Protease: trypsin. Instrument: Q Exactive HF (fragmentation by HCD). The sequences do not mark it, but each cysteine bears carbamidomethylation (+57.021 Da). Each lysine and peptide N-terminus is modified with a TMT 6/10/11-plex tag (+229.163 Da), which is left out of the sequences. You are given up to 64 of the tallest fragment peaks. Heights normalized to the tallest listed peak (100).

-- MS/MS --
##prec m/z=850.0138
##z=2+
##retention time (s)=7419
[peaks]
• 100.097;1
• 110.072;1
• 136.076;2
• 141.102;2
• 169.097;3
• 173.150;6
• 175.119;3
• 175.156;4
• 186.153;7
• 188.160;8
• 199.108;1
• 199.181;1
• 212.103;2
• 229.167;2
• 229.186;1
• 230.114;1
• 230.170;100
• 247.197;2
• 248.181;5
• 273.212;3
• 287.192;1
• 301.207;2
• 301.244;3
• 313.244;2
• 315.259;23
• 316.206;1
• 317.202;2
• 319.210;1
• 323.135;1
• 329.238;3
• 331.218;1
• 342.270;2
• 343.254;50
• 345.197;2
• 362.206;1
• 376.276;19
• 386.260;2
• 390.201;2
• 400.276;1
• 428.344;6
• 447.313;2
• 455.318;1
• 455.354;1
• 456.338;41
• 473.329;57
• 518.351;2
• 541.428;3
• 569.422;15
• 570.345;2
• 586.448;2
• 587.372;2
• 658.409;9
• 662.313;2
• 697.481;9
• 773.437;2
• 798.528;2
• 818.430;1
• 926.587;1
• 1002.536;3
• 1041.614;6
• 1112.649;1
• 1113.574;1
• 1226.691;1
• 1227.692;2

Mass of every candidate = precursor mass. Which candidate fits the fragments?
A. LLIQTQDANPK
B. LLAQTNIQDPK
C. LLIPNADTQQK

Selected: A, LLIQTQDANPK. Ion types: b and y; matched: 15 for A, 5 for B and 4 for C.

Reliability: very high, 99%
What each peak is: {"int NP": 212.103, "int QT": 230.114, "whole tag": 230.170, "a1": 315.259, "b1": 343.254, "y1": 376.276, "a2": 428.344, "y2-H2O": 455.318, "b2": 456.338, "y2": 473.329, "a3": 541.428, "b3": 569.422, "y3-NH3": 570.345, "y3": 587.372, "y4": 658.409, "b4": 697.481, "y5": 773.437, "b5": 798.528, "b6": 926.587, "y7": 1002.536, "b7": 1041.614, "b8": 1112.649, "y8-NH3": 1113.574, "b9": 1226.691, "b9 isotope": 1227.692}